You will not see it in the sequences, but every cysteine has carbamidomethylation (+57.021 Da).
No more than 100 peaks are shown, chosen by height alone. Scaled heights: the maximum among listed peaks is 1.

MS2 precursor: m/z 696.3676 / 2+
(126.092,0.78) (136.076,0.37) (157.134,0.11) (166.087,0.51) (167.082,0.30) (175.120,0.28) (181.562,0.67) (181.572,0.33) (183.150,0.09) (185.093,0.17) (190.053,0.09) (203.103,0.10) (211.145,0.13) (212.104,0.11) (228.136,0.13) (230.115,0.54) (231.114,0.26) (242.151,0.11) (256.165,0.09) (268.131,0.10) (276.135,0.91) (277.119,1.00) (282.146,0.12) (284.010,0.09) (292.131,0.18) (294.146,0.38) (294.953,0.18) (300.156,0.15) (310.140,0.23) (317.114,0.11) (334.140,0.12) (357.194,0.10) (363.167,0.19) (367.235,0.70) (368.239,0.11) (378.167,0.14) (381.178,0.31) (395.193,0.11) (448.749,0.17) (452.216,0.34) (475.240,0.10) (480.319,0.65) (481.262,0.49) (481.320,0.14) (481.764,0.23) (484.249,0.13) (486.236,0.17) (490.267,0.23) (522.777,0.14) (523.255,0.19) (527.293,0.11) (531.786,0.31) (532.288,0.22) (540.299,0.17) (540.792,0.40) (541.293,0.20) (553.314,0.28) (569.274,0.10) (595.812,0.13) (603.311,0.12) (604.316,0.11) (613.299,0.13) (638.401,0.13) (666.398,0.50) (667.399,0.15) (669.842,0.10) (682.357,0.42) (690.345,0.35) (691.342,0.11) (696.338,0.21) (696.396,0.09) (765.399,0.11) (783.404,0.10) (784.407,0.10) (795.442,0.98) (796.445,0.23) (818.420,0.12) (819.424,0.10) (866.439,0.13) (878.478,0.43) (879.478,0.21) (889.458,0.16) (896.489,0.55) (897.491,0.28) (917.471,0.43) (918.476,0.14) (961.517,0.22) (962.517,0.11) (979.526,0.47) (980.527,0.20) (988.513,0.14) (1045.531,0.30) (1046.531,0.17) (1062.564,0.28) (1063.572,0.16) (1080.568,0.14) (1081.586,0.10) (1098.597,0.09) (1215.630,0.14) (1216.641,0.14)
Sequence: LPVK[Acetyl]WETTTQF
Certainty: 98%
PTMs: acetylation on K4; Calculated mass: 1390.7133 Da; Precursor error: +5.3 ppm; Explained intensity: 49%; Cleavages seen: 8 of 10; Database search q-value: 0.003; Protein: Fatty acid synthase subunit beta (FAS1, P07149); Location: 486-496; Taxon: Saccharomyces cerevisiae; Observed mass: 1390.721 Da
Peak labels: immonium K(ac)-NH3 = 126.092, y1 = 166.087, a2 = 183.150, b2 = 211.145, y2-H2O = 276.135, y2-NH3 = 277.119, y2 = 294.146, int PVK[Acetyl] = 367.235, int PVK[Acetyl] iso1 = 368.239, y3-NH3 = 378.167, y3 = 395.193, b7++ = 448.749, b4 = 480.319, b4 iso1 = 481.320, int K[Acetyl]WE = 486.236, b8-H2O++ = 490.267, b9-H2O++ = 540.792, b9-H2O++ iso1 = 541.293, int PVK[Acetyl]W = 553.314, a5 = 638.401, b5 = 666.398, b5 iso1 = 667.399, int PVK[Acetyl]WE = 682.357, int PVK[Acetyl]WET = 783.404, int PVK[Acetyl]WET iso1 = 784.407, b6 = 795.442, b6 iso1 = 796.445, b7-H2O = 878.478, b7-H2O iso1 = 879.478, b7 = 896.489, b7 iso1 = 897.491, b8-H2O = 979.526, b8-H2O iso1 = 980.527, b9-H2O = 1080.568, b9 = 1098.597

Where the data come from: The sample was sourced from Saccharomyces cerevisiae. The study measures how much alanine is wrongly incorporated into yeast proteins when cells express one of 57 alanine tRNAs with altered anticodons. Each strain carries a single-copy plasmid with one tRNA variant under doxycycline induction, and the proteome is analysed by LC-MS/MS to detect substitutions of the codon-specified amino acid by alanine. The sample: material: cells; medium: medium lacking leucine and uracil. The protein sample was treated with trypsin for digestion. MS2 spectra: HCD, acquired on Orbitrap Eclipse.